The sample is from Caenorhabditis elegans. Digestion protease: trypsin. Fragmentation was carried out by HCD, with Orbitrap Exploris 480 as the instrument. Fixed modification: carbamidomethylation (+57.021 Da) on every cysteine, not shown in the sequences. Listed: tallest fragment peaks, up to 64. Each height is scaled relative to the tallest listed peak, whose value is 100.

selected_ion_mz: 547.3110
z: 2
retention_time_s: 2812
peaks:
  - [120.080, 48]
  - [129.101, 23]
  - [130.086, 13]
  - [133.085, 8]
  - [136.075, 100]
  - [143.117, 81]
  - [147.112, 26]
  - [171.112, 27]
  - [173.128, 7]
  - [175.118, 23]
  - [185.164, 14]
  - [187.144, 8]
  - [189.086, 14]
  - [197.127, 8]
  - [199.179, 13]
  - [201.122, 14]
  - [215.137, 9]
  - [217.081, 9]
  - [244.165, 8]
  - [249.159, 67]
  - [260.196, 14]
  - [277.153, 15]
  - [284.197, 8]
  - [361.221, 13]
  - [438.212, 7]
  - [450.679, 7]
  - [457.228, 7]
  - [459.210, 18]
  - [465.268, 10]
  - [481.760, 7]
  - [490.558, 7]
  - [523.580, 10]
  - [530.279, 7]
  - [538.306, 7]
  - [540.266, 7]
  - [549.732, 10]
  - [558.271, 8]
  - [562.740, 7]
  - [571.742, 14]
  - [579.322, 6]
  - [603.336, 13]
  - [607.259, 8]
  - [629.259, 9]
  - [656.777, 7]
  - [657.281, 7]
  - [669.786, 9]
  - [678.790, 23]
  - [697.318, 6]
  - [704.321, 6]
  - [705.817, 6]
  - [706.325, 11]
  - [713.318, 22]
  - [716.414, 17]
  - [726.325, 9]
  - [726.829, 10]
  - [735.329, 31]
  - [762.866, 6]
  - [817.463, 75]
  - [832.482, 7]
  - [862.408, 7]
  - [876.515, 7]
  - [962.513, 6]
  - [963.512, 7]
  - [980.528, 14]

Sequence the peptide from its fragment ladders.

Given a precursor m/z of 547.3110 and a charge of 2+, the neutral mass equals 1092.607 Da.

Here is the y series, read from the C-terminus and starting from water plus a proton (19.018):
y1 147.112: +128.094 = K
y2 260.196: +113.084 = L/I
y? 603.336: +343.140 = a gap (residues unknown)
y? 716.414: +113.078 = L/I
y? 817.463: +101.049 = T
y? 980.528: +163.065 = Y
From the final y ion to the full peptide (MH+): 113.09 = L/I

These singly charged ions give only part of the sequence: LYTL{343.140}LK. Read L as L or I.

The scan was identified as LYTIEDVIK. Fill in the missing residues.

The gap of 343.140 is EDV, calculated 343.138.
Whole peptide: calculated 1092.607 Da, measured 1092.607.

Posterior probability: 99%
Peak labels:
m/z 147.112: y1
m/z 260.196: y2
m/z 603.336: y5
m/z 716.414: y6
m/z 817.463: y7
m/z 980.528: y8
m/z 277.153: b2
m/z 129.101: y1-H2O
m/z 130.086: y1-NH3
m/z 962.513: y8-H2O
m/z 481.760: y8-H2O^2+
m/z 249.159: a2
m/z 538.306: prec-H2O^2+
m/z 457.228: IEDV internal
m/z 459.210: TIED internal
m/z 136.075: immonium Y
m/z 963.512: y8-H2O isotope